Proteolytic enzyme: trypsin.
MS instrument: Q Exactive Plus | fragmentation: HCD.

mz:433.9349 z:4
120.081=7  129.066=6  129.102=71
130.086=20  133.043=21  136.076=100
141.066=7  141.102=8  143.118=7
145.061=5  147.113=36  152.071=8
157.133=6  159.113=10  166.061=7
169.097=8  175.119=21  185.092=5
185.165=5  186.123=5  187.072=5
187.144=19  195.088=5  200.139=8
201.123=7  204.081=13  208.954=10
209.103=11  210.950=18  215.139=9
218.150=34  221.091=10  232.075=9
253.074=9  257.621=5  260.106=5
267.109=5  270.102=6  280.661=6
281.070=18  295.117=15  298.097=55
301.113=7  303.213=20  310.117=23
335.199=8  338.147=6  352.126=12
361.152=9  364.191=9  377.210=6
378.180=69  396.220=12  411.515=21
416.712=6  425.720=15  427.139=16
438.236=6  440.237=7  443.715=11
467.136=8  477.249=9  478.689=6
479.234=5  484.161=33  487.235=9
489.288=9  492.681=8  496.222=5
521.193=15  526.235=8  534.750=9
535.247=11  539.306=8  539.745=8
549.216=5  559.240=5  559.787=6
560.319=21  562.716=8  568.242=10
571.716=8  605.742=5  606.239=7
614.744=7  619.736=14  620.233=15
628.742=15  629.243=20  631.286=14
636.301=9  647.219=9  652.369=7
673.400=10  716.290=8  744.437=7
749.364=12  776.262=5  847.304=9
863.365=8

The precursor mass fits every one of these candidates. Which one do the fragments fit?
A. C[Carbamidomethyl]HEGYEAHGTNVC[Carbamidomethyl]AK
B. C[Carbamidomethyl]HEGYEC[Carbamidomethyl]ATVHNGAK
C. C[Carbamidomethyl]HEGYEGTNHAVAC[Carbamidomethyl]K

Candidate A, C[Carbamidomethyl]HEGYEAHGTNVC[Carbamidomethyl]AK.

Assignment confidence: confident, 99%
What each peak is: y1 147.113; y2 218.150; y3 378.180; y4 477.249; y7 749.364; y8(2+) 443.715; y9(2+) 479.234; b2 298.097; b3 427.139; b4 484.161; b5 647.219; b6 776.262; b7 847.304; b8(2+) 492.681; b9(2+) 521.193; b10(2+) 571.716; b11(2+) 628.742; y1-18 129.102; y1-17 130.086; y2-18 200.139; y2-17 201.123; y3-17 361.152; y10-18(2+) 534.750; y10-17(2+) 535.247; b10-18(2+) 562.716; b11-18(2+) 619.736; b11-17(2+) 620.233; a1 133.043; a2 270.102; int. EG 187.072; int. HG 195.088; int. C[Carbamidomethyl]A-28 204.081; int. AH 209.103; int. GY 221.091; int. C[Carbamidomethyl]A 232.075; int. VC[Carbamidomethyl] 260.106; int. HE 267.109; int. EAH 338.147; imm Y 136.076; b11(2+) 13C 629.243